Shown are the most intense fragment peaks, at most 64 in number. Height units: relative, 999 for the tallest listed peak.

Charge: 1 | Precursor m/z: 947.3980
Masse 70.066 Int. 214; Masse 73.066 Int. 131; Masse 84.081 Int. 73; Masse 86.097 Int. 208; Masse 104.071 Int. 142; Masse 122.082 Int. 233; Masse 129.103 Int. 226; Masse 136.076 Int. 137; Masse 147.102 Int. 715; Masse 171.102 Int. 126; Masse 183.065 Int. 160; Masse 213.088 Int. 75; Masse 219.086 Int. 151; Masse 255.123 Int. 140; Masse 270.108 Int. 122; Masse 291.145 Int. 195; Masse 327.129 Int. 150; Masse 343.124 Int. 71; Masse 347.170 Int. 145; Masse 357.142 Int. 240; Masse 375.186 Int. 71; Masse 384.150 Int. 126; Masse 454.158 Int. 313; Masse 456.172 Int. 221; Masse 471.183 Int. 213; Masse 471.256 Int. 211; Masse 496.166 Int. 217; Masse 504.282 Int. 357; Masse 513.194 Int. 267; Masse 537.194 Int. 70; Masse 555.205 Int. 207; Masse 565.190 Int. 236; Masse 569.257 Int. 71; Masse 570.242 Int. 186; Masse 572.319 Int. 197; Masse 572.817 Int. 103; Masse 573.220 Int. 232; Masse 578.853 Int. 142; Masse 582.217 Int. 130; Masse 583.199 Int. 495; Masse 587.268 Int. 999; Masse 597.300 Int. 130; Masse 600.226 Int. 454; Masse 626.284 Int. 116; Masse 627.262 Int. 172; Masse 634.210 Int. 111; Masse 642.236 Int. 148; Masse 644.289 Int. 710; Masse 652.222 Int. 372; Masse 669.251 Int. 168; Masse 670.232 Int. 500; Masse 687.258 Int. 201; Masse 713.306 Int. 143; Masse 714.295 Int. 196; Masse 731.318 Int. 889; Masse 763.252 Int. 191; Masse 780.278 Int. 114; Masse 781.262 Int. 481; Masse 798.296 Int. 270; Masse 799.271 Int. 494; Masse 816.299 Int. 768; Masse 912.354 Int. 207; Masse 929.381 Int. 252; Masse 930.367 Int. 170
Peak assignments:
70.066 → P immonium
86.097 → L/I immonium
213.088 → internal-PD
270.108 → internal-GPD
327.129 → internal-PDN
343.124 → b4-H2O
357.142 → internal-SGPD
375.186 → y3
384.150 → internal-GPDN
456.172 → internal-PDNE
555.205 → b6-H2O
569.257 → y5-H2O
570.242 → y5-NH3
573.220 → b6
587.268 → y5
626.284 → y6-H2O
627.262 → y6-NH3
644.289 → y6
669.251 → b7-H2O
670.232 → b7-NH3
687.258 → b7
713.306 → y7-H2O
714.295 → y7-NH3
731.318 → y7
798.296 → b8-H2O
799.271 → b8-NH3
816.299 → b8
929.381 → prec-H2O
930.367 → prec-NH3
Best match: SESGPDNEL - 0.99
Modifications: none
Chemical formula: C37H58N10O19
Monoisotopic mass: 946.3880 Da
Error: +2.9 ppm
Intensity explained: 52%
Protein: E3 ubiquitin-protein ligase RNF135 (RNF135, Q8IUD6)
Residues: 159-167
Protein's organism: Homo sapiens
Order not shown by the fragments: S1-E2, P5-D6

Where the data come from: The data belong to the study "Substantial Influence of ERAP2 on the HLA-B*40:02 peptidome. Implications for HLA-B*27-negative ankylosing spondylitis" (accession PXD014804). Source organism: Homo sapiens. The sample: strain: HMy2.C1R transfected with HLA-B*40:02; material: B lymphoblastoid cells; extract: HLA class I-bound peptides (W6/32 immunoaffinity, acid elution). No protease step here; the peptides were measured undigested. The peptide ions were fragmented by HCD; the mass spectrometer was Q Exactive.